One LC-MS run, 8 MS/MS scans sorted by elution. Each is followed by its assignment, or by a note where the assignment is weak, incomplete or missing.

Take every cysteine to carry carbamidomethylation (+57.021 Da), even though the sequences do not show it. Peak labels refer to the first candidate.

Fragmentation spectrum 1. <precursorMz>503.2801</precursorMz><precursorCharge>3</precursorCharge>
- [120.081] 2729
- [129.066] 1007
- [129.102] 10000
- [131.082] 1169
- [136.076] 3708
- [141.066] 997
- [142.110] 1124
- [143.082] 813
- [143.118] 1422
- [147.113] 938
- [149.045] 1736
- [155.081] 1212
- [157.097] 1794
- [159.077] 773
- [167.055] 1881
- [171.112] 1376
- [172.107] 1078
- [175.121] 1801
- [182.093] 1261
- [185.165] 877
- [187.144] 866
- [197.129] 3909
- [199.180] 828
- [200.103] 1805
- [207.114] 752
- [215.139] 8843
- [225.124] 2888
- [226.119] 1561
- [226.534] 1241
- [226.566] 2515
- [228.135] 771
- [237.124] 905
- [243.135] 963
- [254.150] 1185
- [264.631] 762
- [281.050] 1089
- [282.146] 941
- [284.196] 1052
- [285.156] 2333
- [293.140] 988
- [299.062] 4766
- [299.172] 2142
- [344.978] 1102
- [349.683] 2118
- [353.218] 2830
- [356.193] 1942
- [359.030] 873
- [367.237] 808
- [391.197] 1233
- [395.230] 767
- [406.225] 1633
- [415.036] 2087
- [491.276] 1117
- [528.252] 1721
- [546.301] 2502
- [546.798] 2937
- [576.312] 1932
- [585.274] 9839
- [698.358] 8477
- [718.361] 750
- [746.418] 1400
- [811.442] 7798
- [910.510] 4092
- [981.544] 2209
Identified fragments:
175.121 → y1
391.197 → y3
528.252 → y4
264.631 → y4++
585.274 → y5
293.140 → y5++
698.358 → y6
349.683 → y6++
811.442 → y7
406.225 → y7++
910.510 → y8
981.544 → y9
491.276 → y9++
243.135 → b2
546.301 → y10-H2O++
546.798 → y10-NH3++
225.124 → b2-H2O
282.146 → b3-H2O
215.139 → a2
129.102 → int(GV-CO)
143.118 → int(LG-CO)
157.097 → int(GV)
171.112 → int(LG)
172.107 → int(QA-CO)
200.103 → int(QA)
228.135 → int(VQ)
284.196 → int(AVI)
285.156 → int(GVQ)
299.172 → int(VQA)
356.193 → int(GVQA)
Peptide: ELGVQAVIIGHSER
Estimated confidence: confident, 99%
Intensity explained: 63%
Order taken from the database: E1-L2, G3-Q5, S12-E13

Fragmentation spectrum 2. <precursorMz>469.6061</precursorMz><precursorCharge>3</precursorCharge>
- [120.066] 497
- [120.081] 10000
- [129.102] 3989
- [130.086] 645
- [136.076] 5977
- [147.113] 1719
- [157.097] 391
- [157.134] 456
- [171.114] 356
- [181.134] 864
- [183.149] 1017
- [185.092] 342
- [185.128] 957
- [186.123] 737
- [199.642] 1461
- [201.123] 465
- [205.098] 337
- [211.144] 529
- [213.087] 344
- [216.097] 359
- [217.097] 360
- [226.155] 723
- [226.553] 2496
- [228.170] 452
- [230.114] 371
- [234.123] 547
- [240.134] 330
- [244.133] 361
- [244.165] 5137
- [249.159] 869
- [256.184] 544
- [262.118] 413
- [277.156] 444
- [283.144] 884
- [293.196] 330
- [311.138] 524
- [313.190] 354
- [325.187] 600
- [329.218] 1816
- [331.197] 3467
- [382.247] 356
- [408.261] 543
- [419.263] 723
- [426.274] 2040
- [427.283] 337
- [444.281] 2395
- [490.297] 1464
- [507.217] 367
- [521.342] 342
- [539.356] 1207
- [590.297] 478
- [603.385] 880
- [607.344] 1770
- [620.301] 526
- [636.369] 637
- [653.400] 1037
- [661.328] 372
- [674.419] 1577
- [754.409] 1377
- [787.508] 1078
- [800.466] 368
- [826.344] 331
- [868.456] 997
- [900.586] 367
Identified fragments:
147.113 → y1
419.263 → y4
490.297 → y5
603.385 → y6
674.419 → y7
787.508 → y8
900.586 → y9
205.098 → b2
507.217 → b5
620.301 → b6
129.102 → y1-H2O
130.086 → y1-NH3
216.097 → int(ASG)
426.274 → int(QILA)
120.081 → F immonium
Peptide: FGSSQILAIASGKK
Estimated confidence: confident, 99%
Intensity explained: 35%
Order taken from the database: F1-G2, S3-Q5, S11-K13

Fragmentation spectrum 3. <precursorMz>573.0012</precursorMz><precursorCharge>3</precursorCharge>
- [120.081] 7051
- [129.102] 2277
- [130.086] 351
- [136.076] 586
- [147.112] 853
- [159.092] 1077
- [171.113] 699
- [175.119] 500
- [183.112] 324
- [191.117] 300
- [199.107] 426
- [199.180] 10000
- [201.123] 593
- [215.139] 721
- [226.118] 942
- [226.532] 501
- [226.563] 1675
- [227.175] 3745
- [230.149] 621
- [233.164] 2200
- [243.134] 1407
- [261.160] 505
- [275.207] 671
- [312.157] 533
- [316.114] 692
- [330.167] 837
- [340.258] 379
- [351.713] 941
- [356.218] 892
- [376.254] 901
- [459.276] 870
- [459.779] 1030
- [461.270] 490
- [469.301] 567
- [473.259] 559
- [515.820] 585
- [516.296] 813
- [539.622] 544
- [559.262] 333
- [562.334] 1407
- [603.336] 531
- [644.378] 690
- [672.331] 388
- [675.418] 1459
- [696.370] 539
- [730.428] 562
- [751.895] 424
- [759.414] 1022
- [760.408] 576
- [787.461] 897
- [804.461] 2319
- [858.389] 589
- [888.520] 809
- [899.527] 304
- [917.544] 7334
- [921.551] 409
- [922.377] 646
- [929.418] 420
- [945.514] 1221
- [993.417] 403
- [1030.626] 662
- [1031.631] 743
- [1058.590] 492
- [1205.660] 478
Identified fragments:
147.112 → y1
461.270 → y5
787.461 → y9
888.520 → y10
730.428 → b6
129.102 → y1-H2O
130.086 → y1-NH3
199.107 → a2
136.076 → Y immonium
Peptide: PEKYIVVTGGVLSGIGK
Estimated confidence: probable, 90%
Intensity explained: 10%
Order taken from the database: P1-V6, G9-L12, S13-G16

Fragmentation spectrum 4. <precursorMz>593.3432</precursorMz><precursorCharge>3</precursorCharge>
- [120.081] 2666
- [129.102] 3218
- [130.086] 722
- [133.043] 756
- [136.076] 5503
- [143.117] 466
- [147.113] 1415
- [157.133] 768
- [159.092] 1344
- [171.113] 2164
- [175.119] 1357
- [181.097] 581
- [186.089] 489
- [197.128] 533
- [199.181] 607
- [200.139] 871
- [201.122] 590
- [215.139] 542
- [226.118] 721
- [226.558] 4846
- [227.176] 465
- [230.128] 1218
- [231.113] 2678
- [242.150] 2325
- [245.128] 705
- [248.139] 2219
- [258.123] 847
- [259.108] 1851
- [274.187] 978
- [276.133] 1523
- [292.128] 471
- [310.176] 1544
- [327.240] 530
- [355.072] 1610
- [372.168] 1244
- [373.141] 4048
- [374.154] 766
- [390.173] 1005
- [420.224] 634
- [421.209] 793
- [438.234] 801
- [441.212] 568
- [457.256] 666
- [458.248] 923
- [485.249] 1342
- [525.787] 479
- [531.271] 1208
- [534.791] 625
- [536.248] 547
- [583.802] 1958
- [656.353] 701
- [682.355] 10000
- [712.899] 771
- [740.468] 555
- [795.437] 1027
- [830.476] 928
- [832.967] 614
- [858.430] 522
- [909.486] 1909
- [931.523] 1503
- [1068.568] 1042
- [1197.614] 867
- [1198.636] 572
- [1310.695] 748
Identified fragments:
175.119 → y1
274.187 → y2
830.476 → y7
931.523 → y8
1068.568 → y9
534.791 → y9++
1197.614 → y10
1310.695 → y11
832.967 → y15++
171.113 → b2
242.150 → b3
457.256 → y8-H2O++
525.787 → y9-H2O++
143.117 → a2
Peptide: LGAIILEHTSNIIEVR
Estimated confidence: confident, 99%
Intensity explained: 17%
Order taken from the database: S10-E14
Probable second peptide in the scan: QFNIPFQYK, 2+, precursor 592.81. Ions: y1 147.113, b2 276.133, y2 310.176, y3 438.234, y5 682.355, y6 795.437, y7 909.486

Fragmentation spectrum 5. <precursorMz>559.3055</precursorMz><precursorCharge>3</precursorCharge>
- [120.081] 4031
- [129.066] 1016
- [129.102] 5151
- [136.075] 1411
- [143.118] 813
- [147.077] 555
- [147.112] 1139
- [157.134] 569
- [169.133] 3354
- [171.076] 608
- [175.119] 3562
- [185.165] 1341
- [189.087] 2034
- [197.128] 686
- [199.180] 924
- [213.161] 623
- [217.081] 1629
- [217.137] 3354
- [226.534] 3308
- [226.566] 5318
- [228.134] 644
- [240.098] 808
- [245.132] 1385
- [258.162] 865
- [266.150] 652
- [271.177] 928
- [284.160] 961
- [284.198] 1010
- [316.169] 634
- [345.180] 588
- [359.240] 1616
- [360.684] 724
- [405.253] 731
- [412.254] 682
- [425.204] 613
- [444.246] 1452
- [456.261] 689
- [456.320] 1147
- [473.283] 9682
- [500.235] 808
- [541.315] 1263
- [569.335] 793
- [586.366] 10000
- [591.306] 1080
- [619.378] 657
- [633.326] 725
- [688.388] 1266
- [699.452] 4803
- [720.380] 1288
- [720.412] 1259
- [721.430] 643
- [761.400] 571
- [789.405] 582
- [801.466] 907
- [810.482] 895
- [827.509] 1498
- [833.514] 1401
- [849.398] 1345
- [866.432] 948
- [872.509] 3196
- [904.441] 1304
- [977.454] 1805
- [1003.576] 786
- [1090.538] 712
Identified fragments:
175.119 → y1
359.240 → y3
473.283 → y4
586.366 → y5
699.452 → y6
827.509 → y7
217.081 → b2
345.180 → b3
444.246 → b4
591.306 → b5
360.684 → b6++
849.398 → b7
425.204 → b7++
977.454 → b8
1090.538 → b9
271.177 → y2-NH3
456.261 → y4-NH3
569.335 → y5-NH3
810.482 → y7-NH3
189.087 → a2
228.134 → int(IN)
412.254 → int(LINA)
500.235 → int(EEQL)
120.081 → F immonium
Peptide: SEKVFEEQLINALR
Estimated confidence: confident, 99%
Intensity explained: 49%
Order taken from the database: S1-E2, A12-L13
Probable second peptide in the scan: LMALADEIIK, 2+, precursor 558.82. Ions: y1 147.112, b2 245.132, b3 316.169, y6 688.388, y7 801.466, y8 872.509

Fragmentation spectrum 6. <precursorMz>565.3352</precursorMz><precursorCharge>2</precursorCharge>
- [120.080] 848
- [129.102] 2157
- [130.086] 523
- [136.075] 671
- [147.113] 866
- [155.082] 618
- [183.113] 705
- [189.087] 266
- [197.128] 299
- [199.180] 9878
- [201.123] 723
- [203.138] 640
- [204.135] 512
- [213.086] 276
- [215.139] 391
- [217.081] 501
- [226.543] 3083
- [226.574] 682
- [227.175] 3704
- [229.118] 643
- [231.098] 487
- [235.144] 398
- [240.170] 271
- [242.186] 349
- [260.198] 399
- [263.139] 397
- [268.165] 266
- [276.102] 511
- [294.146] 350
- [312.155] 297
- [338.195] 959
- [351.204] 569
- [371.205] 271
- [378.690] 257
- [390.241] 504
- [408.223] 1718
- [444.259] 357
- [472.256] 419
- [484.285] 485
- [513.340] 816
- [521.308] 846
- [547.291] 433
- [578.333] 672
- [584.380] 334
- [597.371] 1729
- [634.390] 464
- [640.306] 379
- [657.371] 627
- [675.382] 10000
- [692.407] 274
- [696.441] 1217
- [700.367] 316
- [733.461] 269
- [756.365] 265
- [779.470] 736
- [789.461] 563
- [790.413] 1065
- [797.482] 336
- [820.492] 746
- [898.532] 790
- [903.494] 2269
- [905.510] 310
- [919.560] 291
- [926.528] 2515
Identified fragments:
147.113 → y1
204.135 → y2
351.204 → y3
408.223 → y4
521.308 → y5
578.333 → y6
675.382 → y7
338.195 → y7++
790.413 → y8
903.494 → y9
227.175 → b2
779.470 → b8
926.528 → b9
129.102 → y1-H2O
130.086 → y1-NH3
199.180 → a2
155.082 → int(PG)
201.123 → int(LD-CO)
213.086 → int(DP)
229.118 → int(LD)
268.165 → int(PGI)
472.256 → int(PGIGF)
120.080 → F immonium
Peptide: LILDPGIGFGK
Estimated confidence: likely, 75%
Other contenders: LIIDPGIGFGK [unlikely, 25%]

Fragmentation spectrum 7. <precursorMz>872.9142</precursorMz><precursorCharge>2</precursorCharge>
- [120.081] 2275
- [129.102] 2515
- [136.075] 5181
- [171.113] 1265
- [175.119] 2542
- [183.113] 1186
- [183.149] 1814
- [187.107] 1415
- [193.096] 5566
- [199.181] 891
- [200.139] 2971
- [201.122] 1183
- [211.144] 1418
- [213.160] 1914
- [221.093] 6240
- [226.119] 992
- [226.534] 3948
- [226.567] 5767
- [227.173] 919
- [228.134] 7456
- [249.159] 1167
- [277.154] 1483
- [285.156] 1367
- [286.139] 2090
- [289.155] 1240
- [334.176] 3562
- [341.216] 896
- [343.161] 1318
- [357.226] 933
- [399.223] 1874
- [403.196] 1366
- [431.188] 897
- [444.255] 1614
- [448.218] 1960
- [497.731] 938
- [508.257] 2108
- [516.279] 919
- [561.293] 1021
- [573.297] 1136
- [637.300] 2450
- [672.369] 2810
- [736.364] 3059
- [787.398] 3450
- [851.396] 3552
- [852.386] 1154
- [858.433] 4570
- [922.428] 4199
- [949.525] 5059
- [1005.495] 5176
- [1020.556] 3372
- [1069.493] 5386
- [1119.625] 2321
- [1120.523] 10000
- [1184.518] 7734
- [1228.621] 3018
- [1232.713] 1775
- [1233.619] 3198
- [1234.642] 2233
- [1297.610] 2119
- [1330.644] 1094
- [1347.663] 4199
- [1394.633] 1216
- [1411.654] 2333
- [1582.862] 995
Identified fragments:
175.119 → y1
508.257 → y4
637.300 → y5
736.364 → y6
851.396 → y7
922.428 → y8
1069.493 → y9
1184.518 → y10
1297.610 → y11
1411.654 → y12
221.093 → b2
334.176 → b3
448.218 → b4
561.293 → b5
357.226 → y3-CH4SO
444.255 → y4-CH4SO
573.297 → y5-CH4SO
672.369 → y6-CH4SO
787.398 → y7-CH4SO
858.433 → y8-CH4SO
1005.495 → y9-CH4SO
1120.523 → y10-CH4SO
1233.619 → y11-CH4SO
1394.633 → y12-NH3
431.188 → b4-NH3
193.096 → a2
341.216 → int(INL)
343.161 → int(NLD)
120.081 → F immonium
136.075 → Y immonium
Peptide: GYINLDFADVESVM[Oxidation]R
Estimated confidence: confident, 99%
Intensity explained: 57%
Order taken from the database: G1-Y2, S12-M14
Probable second peptide in the scan: GLDLILVAPNAQPPVAR, 2+, precursor 872.51. Ions: b2 171.113, b3 286.139, b4 399.223, y9 949.525, y10 1020.556, y11 1119.625, y12 1232.713

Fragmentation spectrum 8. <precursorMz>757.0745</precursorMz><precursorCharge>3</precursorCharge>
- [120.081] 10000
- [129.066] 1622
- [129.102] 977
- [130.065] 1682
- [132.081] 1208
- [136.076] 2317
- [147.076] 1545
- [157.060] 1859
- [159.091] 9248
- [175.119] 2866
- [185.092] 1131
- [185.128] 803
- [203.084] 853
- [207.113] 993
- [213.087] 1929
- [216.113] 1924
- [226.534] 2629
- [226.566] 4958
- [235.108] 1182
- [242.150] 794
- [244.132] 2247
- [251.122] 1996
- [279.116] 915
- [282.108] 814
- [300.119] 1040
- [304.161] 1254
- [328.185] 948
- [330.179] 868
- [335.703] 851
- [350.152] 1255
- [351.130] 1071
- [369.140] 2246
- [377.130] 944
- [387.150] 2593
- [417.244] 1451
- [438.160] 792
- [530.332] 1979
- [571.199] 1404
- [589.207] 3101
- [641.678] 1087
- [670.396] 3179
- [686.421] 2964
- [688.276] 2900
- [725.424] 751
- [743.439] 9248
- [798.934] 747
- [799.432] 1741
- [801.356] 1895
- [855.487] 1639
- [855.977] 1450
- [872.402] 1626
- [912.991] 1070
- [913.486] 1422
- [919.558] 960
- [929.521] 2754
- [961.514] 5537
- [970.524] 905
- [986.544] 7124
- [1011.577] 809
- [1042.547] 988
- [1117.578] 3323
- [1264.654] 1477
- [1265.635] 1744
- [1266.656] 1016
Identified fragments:
175.119 → y1
670.396 → y5
335.703 → y5++
798.934 → y13++
912.991 → y15++
961.514 → y16++
235.108 → b2
330.179 → b3-H2O
207.113 → a2
328.185 → int(VID)
120.081 → F immonium
913.486 → y15++ isotope
Peptide: FSLPDLEEVIDLLDPERLR
Estimated confidence: probable, 90%
Intensity explained: 22%
Order taken from the database: F1-S2, D5-L6, E7-D14, P15-L18

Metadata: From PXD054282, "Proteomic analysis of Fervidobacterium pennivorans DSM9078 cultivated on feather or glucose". The sample under study is from Fervidobacterium pennivorans DSM 9078. Experimental condition: strain: DSM 9078; genome: CP003260. Cleaved with trypsin. Mass spectrometer: Orbitrap Exploris 480.